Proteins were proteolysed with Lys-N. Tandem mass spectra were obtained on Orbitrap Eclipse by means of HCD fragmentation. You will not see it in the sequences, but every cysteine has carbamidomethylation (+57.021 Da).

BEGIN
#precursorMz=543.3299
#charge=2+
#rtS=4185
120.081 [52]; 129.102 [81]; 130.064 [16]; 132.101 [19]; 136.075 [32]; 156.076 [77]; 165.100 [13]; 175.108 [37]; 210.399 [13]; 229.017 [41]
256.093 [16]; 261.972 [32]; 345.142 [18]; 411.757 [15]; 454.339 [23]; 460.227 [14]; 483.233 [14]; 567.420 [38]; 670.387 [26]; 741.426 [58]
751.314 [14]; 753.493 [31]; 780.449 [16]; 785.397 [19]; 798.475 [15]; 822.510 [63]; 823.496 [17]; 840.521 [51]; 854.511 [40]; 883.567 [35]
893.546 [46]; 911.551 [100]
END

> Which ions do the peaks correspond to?
175.108 y2 +VG, 454.339 b4, 567.420 b5 +L, 753.493 b7 +GE, 840.521 b8 +S, 911.551 b9 +A, 822.510 b8-H2O, 823.496 b8-NH3, 411.757 b8-H2O²⁺, 893.546 b9-H2O, 883.567 a9, 345.142 int(GESA)

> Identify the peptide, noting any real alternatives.
KLVLLGESAVG [0.99]

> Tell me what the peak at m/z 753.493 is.
What appears at m/z 753.493 is b7, namely the first 7 residues (KLVLLGE), charge 1+.

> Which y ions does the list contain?
y2.

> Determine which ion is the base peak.
The annotation at m/z 911.551 is b9, which stands for the first 9 residues (KLVLLGESA), charge 1+.

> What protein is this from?
Ras-related protein Rab-5A (RAB5A, P20339), residues 22 to 32 (shared; other genes: 2).